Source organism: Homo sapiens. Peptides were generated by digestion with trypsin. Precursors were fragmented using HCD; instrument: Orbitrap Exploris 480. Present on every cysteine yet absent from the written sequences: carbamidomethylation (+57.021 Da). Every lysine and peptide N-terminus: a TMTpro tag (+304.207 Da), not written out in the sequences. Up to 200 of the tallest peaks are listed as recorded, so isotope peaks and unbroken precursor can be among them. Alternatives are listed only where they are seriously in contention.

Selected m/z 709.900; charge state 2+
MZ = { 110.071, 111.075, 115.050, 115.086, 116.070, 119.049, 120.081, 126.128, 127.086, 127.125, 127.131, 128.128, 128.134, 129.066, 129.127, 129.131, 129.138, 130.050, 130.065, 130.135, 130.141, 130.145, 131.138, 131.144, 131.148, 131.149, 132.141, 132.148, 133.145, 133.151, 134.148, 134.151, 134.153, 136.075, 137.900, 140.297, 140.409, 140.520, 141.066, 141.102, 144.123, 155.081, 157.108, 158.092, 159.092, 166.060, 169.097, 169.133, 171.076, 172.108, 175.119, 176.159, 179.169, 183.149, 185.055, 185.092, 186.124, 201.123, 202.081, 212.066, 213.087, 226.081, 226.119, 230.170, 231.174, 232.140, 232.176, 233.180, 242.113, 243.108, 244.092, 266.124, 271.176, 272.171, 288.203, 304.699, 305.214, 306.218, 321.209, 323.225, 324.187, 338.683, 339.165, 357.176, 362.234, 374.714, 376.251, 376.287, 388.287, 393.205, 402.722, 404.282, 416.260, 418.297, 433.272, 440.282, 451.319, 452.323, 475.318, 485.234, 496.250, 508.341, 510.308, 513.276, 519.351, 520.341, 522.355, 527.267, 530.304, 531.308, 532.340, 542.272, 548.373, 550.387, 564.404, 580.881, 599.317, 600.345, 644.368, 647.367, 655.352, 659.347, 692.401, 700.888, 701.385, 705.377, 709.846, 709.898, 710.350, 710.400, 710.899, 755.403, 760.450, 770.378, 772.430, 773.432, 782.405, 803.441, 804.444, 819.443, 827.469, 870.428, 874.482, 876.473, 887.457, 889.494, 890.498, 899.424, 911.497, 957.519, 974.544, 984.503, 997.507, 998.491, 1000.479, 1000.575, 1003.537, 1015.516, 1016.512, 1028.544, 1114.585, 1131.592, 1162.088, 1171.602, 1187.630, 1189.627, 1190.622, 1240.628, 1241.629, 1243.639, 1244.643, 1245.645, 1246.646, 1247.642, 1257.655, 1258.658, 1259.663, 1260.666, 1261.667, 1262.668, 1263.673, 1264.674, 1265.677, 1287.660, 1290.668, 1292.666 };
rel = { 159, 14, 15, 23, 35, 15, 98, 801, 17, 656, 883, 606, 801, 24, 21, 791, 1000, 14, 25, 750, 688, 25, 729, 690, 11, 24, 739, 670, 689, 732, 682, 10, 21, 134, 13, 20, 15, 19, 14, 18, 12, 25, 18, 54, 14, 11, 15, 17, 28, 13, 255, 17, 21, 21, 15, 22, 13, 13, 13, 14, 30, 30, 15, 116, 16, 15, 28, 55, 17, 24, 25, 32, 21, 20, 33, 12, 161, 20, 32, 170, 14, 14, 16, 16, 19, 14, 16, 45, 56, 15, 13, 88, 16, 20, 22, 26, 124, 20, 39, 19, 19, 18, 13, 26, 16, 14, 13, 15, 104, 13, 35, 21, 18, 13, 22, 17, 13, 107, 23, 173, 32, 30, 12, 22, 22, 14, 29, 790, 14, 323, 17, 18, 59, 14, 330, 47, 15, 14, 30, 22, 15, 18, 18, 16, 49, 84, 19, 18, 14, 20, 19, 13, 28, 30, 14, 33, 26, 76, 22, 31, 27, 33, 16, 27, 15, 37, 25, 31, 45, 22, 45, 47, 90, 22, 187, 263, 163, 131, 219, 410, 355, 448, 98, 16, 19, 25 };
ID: VQDLENQLR - very high, 99%
Mods: only the fixed ones
Chemical formula: C54[13C]7H104N16[15N]2O20
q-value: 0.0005
Organism: Homo sapiens
Order not shown by the fragments: none
Peak labels:
129.138  tag reporter
127.131  tag reporter
128.134  tag reporter
126.128  tag reporter
129.131  tag reporter
709.898  prec(2+)
130.135  tag reporter
132.141  tag reporter
133.151  tag reporter
131.138  tag reporter
131.144  tag reporter
133.145  tag reporter
130.141  tag reporter
134.148  tag reporter
132.148  tag reporter
127.125  tag reporter
128.128  tag reporter
772.430  y6
710.400  prec(2+) M+1
175.119  y1
647.367  b3
305.214  intact tag
530.304  y4
404.282  b1
889.494  b5
1015.516  y8
760.450  b4
158.092  y1-NH3
887.457  y7
773.432  y6 M+1
376.287  a1
532.340  b2
288.203  y2
1131.592  b7
998.491  y8-NH3
659.347  y5
997.507  y8-H2O
513.276  y4-NH3
1003.537  b6
130.145  tag reporter
131.149  tag reporter
701.385  prec-NH3(2+)
700.888  prec-H2O(2+)
1016.512  y8 M+1
134.153  tag reporter
129.127  tag reporter
271.176  y2-NH3
306.218  intact tag M+1
890.498  b5 M+1
485.234  internal-LENQ
157.108  y1-H2O
870.428  y7-NH3
755.403  y6-NH3
710.899  prec(2+) M+2
416.260  y3
357.176  internal-QDL
531.308  y4 M+1
131.148  tag reporter
134.151  tag reporter